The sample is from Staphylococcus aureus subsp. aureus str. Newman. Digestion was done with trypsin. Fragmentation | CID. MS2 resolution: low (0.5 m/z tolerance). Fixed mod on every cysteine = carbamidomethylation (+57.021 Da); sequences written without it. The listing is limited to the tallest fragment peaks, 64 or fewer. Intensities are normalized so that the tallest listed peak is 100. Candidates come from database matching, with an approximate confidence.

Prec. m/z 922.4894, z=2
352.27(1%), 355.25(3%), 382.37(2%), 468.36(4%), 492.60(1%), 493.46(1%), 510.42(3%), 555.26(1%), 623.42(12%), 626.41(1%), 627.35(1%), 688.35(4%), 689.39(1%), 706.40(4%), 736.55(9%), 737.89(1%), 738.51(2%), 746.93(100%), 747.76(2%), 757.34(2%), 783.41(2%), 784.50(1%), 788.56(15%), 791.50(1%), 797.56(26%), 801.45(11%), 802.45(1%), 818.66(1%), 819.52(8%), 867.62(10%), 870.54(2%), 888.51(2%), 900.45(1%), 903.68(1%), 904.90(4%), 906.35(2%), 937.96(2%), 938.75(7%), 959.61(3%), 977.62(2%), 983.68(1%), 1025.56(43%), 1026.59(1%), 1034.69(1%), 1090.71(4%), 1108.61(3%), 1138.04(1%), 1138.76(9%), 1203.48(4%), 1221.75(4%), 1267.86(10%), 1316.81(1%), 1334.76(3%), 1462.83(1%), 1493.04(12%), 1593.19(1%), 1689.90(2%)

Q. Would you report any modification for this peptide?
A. Yes; a heavy SILAC label on K16.

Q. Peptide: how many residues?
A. It has 16 residues.

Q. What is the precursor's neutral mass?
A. With 1.00728 as the proton mass, (m/z − 1.00728) × 2 = 1842.964 Da.

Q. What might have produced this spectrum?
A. SYTPQEISAMILQNLK[Label:13C(6)15N(2)] (very high)

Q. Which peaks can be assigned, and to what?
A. 352.27 = b(3), 382.37 = y(3), 510.42 = y(4), 623.42 = y(5), 688.35 = b(6)-H2O, 706.40 = b(6), 736.55 = y(6), 746.93 = y(13)^2, 788.56 = y(14)-H2O^2, 797.56 = y(14)^2, 801.45 = b(7)-H2O, 819.52 = b(7), 867.62 = y(7), 888.51 = b(8)-H2O, 938.75 = y(8), 959.61 = b(9)-H2O, 1025.56 = y(9), 1026.59 = y(9) M+1, 1090.71 = b(10)-H2O, 1108.61 = b(10), 1138.76 = y(10), 1221.75 = b(11), 1267.86 = y(11), 1334.76 = b(12), 1462.83 = b(13), 1493.04 = y(13), 1689.90 = b(15)

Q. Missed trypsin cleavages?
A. It has none.

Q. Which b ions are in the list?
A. b3, b6, b7, b10, b11, b12, b13 and b15.

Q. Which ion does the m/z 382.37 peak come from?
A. It is y(3) at m/z 382.37: the last 3 residues (NLK), charge 1+.

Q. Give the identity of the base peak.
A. m/z 746.93 is assigned as y(13)^2, that is, the last 13 residues (PQEISAMILQNLK), charge 2+.